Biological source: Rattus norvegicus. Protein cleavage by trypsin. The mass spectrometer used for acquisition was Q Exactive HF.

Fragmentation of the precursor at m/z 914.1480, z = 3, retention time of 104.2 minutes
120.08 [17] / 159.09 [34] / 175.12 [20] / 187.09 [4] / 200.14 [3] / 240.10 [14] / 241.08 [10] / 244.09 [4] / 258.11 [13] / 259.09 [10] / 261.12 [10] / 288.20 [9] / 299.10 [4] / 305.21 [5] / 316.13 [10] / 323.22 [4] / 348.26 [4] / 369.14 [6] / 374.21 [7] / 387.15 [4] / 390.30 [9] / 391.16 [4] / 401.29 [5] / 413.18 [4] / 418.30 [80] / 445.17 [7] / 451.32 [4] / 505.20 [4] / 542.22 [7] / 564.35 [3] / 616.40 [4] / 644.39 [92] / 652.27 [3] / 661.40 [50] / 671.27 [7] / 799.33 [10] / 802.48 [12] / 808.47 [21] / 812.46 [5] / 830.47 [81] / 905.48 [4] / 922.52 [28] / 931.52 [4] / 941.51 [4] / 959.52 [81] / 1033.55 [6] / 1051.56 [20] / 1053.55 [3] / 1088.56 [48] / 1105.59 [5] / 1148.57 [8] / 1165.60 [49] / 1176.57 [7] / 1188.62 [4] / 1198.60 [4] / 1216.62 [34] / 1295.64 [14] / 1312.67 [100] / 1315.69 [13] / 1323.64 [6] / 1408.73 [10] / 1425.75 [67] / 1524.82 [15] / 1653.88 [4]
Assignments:
- y1 +R, 175.12
- y2 +L, 288.20
- y3 +L, 401.29
- y4 +Y, 564.35
- y5 +P, 661.40
- y6 +F, 808.47
- y7 +N, 922.52
- y8 +E, 1051.56
- y9 +N, 1165.60
- y10 +F, 1312.67
- y11 +I, 1425.75
- y12 +V, 1524.82
- b1 +[TMTpro]-L, 418.30
- b3 +PE, 644.39
- b4 +W, 830.47
- b5 +E, 959.52
- b6 +E, 1088.56
- b7 +Q, 1216.62
- b8 +V, 1315.69
- y7-NH3, 905.48
- y8-H2O, 1033.55
- y9-NH3, 1148.57
- y10-NH3, 1295.64
- y11-NH3, 1408.73
- b4-H2O, 812.46
- b5-H2O, 941.51
- b7-H2O, 1198.60
- a1, 390.30
- a3, 616.40
- a4, 802.48
- a5, 931.52
- a7, 1188.62
- EQ-H2O internal, 240.10
- EE-H2O internal, 241.08
- NE internal, 244.09
- EQ internal, 258.11
- EE internal, 259.09
- EW internal, 316.13
- EEQ-H2O internal, 369.14
- PYL internal, 374.21
- EEQ internal, 387.15
- FNE internal, 391.16
- PEW internal, 413.18
- EWE internal, 445.17
- FNEN internal, 505.20
- PEWE internal, 542.22
- PEWEE internal, 671.27
- PEWEEQ internal, 799.33
- immonium F, 120.08
- immonium W, 159.09
- whole tag, 305.21
Leading candidate: [TMTpro]-LPEWEEQVIFNENFPYLLR, 0.99
Modifications: a TMTpro tag on the N-terminus
Elemental formula: C124[13C]7H191N27[15N]2O35
Calculated mass: 2739.4233 Da
Error: -0.4 ppm
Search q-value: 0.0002
Neutral mass: 2739.422 Da